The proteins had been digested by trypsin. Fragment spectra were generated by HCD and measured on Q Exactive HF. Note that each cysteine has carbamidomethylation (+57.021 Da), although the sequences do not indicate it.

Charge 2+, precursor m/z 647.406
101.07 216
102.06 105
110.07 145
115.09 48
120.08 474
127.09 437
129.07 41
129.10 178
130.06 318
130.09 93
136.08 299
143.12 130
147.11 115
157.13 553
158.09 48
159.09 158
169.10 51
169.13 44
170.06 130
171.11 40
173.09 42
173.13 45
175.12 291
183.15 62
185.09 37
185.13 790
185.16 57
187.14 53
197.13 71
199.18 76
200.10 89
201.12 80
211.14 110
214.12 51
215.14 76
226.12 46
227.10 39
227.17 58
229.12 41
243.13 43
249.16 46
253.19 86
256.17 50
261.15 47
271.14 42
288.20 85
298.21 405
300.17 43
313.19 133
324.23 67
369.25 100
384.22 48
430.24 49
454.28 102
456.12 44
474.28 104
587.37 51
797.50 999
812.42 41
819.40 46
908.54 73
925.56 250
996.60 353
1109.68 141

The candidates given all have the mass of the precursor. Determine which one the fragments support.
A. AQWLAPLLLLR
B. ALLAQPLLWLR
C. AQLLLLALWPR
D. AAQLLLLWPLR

Option B: ALLAQPLLWLR.

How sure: 0.99
Peak labels:
| m/z | ion |
|---|---|
| 175.12 | y1 |
| 288.20 | y2 |
| 474.28 | y3 |
| 587.37 | y4 |
| 797.50 | y6 |
| 925.56 | y7 |
| 996.60 | y8 |
| 1109.68 | y9 |
| 185.13 | b2 |
| 298.21 | b3 |
| 369.25 | b4 |
| 158.09 | y1-NH3 |
| 908.54 | y7-NH3 |
| 157.13 | a2 |
| 183.15 | internal PL-CO |
| 199.18 | internal LL-CO |
| 200.10 | internal AQ |
| 211.14 | internal PL |
| 226.12 | internal QP |
| 227.17 | internal LL |
| 313.19 | internal LAQ |
| 324.23 | internal PLL |
| 101.07 | Q immonium |
| 159.09 | W immonium |